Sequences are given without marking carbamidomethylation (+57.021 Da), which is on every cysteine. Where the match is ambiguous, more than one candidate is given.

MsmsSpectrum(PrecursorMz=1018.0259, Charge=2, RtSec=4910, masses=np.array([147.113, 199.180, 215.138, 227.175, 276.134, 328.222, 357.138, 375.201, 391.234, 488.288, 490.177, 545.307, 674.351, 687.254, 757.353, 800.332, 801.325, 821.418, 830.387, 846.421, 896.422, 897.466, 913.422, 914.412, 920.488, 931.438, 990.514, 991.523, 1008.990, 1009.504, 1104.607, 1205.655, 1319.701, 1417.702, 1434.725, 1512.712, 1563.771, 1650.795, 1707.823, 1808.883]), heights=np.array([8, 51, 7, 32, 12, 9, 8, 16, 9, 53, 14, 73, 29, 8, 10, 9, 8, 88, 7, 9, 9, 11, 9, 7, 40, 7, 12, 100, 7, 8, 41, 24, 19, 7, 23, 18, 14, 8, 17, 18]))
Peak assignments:
y1+ 147.113
y3+ 391.234
y4+ 488.288
y5+ 545.307
y6+ 674.351
y7+ 821.418
y8+ 920.488
y9+ 991.523
y10+ 1104.607
y11+ 1205.655
y12+ 1319.701
y13+ 1434.725
y14+ 1563.771
y15+ 1650.795
y16+ 1707.823
y17+ 1808.883
b2+ 227.175
b3+ 328.222
b8+ 830.387
b9+ 931.438
y13-NH3+ 1417.702
y17-NH3++ 896.422
b9-H2O+ 913.422
b9-NH3+ 914.412
a2+ 199.180
prec-NH3++ 1009.504
int(IT) 215.138
Candidates:
#1 LITGSEDNTIAVFEGPPFK (0.99)
Mods: none
Elemental formula: C93H143N21O30
Theoretical neutral mass: 2034.0310 Da
Mass error: +3.1 ppm
Intensity explained: 84%
Backbone bonds with an ion: 16 of 18
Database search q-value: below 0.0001
Neutral mass: 2034.037 Da

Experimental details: This sample is of Nasonia vitripennis origin. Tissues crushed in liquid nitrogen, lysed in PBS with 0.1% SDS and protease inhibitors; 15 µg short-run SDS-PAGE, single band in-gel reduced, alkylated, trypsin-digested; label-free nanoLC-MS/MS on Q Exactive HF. The enzyme used for digestion was trypsin. Run on Q Exactive HF.